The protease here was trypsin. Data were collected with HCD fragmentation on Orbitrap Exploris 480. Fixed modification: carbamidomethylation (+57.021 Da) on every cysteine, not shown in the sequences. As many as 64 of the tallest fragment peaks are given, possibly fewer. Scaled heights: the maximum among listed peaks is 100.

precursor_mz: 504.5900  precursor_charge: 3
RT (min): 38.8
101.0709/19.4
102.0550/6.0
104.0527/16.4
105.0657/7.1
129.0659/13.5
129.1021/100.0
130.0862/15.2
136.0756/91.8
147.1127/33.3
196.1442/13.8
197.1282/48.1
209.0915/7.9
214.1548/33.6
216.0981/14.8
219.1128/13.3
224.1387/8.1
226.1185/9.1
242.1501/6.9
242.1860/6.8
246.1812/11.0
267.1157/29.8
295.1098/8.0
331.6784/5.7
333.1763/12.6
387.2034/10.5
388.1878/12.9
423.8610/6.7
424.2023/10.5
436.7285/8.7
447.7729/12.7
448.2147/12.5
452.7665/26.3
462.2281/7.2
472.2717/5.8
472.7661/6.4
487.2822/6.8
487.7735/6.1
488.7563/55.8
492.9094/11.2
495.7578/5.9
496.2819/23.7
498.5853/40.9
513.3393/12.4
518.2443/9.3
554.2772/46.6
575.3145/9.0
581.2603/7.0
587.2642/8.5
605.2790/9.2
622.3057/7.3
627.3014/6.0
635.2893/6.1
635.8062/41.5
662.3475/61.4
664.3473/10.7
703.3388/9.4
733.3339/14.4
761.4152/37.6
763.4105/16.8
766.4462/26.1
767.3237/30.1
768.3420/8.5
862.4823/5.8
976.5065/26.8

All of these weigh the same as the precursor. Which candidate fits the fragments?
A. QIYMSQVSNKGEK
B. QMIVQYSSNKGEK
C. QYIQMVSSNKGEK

(A)
The b and y ion matches total 11 for A, 5 for B and 6 for C.

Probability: 0.99
Ions assigned: 147.11 y1 +K, 333.18 y3 +GE, 575.31 y5 +NK, 662.35 y6 +S, 331.68 y6 2+, 761.42 y7 +V, 976.51 y9 +SQ, 488.76 y9 2+, 554.28 y10 2+ +M, 635.81 y11 2+ +Y, 242.15 b2 +QI, 129.10 y1-H2O, 130.09 y1-NH3, 436.73 y8-NH3 2+, 627.30 y11-NH3 2+, 224.14 b2-H2O, 387.20 b3-H2O, 388.19 b3-NH3, 518.24 b4-H2O, 605.28 b5-H2O, 733.33 b6-H2O, 101.07 a1, 214.15 a2, 498.59 precursor-H2O 3+, 216.10 SQ internal, 267.12 YM-CO internal, 295.11 YM internal, 102.06 Imm-E, 104.05 Imm-M, 136.08 Imm-Y